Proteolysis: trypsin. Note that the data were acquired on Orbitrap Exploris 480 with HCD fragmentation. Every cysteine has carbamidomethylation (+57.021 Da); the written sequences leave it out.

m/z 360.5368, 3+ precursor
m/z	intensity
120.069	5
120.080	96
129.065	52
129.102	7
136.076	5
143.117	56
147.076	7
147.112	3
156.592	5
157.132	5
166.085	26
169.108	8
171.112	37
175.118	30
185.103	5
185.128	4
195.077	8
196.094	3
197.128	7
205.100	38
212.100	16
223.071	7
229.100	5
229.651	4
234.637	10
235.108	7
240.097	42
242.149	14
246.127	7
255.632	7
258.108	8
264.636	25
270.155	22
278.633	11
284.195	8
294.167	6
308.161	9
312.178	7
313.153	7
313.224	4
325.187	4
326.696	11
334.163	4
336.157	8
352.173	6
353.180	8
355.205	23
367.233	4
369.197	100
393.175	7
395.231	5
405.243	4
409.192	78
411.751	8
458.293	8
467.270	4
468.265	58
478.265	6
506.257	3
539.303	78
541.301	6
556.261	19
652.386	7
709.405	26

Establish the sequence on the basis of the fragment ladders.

The neutral mass of the precursor (m/z 360.5368, 3+) is 1078.589 Da.

Reading the y ions from the C-terminus, with water plus a proton (19.018) as the start:
y1 175.118: +156.100 = R
y2 312.178: +137.060 = H
y3 369.197: +57.019 = G
y4 468.265: +99.068 = V
y5 539.303: +71.038 = A
y6 652.386: +113.083 = L/I
y7 709.405: +57.019 = G
Remaining mass between the last y ion and MH+: 370.19 = a stretch of undetermined residues

The b ions, taken from the N-terminus, build up from a proton (1.007):
b2 258.108: +257.101 = a gap that may be A + W, or C(+57.02) + P, or E + Q (this step gives no order)
b? 541.301: +283.193 = a stretch of undetermined residues

The complement of y 709.405 lies 113.09 from b 258.108: L/I

Sequence with mass gaps: (257.101 Da)LGLAVGHR. Read L as L or I.

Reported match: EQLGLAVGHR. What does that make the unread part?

- EQ: calculated 257.101, observed 257.101
The whole peptide comes to 1078.588 Da, against 1078.589 measured.

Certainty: 0.99
Peak identities:
internal-LG-CO 143.117
y2++ 156.592
internal-LA-CO 157.132
internal-LG 171.112
y1 175.118
y3++ 185.103
internal-LA 185.128
y4++ 234.637
b2-H2O 240.097
internal-QL 242.149
b2 258.108
y5++ 270.155
internal-LGL 284.195
y2-H2O 294.167
y2 312.178
y6++ 326.696
y3-NH3 352.173
b3-H2O 353.180
y7++ 355.205
y3 369.197
y8++ 411.751
y9-NH3++ 467.270
y4 468.265
y5 539.303
b5 541.301
y6 652.386
y7 709.405